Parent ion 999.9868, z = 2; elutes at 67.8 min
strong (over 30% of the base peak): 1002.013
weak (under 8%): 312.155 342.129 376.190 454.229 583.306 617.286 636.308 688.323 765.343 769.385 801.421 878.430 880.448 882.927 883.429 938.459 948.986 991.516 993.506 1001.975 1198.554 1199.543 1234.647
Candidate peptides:
  AYPDVAALSDGYW(+15.99)VVSNR, very low, 35%
Peak labels: 883.429 = y16++ iso1 | 882.927 = y16++ | 688.323 = b7 | 801.421 = b8 | 617.286 = b6 | 376.190 = y3 | 1198.554 = y10

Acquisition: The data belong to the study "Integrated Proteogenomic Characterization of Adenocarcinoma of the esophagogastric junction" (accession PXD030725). The sample analysed here came from Homo sapiens. Experimental condition: material: esophagogastric junction tissue. Protease: trypsin. What were the spectra measured on? autoflex.